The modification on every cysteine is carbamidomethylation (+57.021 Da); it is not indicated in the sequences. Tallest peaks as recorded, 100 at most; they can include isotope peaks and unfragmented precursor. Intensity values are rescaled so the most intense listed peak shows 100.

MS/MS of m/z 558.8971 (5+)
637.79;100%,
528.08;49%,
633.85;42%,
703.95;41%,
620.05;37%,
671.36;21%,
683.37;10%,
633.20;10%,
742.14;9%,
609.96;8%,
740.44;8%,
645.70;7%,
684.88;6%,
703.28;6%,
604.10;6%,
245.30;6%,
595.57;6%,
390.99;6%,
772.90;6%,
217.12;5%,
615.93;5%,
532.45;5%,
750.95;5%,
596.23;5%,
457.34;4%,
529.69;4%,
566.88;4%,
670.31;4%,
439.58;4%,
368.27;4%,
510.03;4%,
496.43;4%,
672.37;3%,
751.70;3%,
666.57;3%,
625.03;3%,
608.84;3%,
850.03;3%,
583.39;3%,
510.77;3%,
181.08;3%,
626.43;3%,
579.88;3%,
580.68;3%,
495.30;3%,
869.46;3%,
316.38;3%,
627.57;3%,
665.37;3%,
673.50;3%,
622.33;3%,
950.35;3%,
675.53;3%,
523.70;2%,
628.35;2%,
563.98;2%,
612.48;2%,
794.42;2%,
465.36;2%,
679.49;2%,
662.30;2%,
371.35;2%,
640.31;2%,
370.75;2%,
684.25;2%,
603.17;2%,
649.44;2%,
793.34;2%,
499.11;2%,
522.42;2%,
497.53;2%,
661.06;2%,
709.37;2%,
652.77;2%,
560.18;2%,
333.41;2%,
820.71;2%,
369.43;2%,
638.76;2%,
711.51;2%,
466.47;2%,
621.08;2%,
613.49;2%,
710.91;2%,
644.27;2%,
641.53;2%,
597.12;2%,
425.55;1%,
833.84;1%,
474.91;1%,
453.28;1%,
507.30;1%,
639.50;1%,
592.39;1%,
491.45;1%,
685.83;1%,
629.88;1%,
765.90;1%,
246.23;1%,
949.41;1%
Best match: DEAPKAAPLAESKKVEEKEPFYVSK
Confidence in the match: firm
Runners-up: none close
Elemental formula: C126H200N30O41
Calculated mass: 2789.4487 Da
Error: +0.1 ppm
Intensity explained: 10%
Source protein: Coronin-like protein crn1 (crn1, O13923)
Position in protein: 523-547
Protein's organism: Schizosaccharomyces pombe
Observed mass: 2789.449 Da
Marked peaks:
mz,ion
496.43,y4
612.48,b6
671.36,y17+++
683.37,b7
684.25,b7 M+1
740.44,y6
742.14,y12++
869.46,y7

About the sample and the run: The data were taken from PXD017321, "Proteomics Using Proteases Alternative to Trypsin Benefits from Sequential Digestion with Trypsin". Taxon: Schizosaccharomyces pombe OY26. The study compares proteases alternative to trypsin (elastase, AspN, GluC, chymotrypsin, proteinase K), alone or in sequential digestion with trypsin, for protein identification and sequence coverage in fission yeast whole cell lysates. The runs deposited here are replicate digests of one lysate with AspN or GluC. Sample details: strain: oy26; material: whole cell lysate; extract: in-gel digest with AspN. The protease here was Asp-N. Instrument: LTQ Orbitrap Elite, CID. Low-resolution MS/MS; allow 0.5 m/z on fragment masses.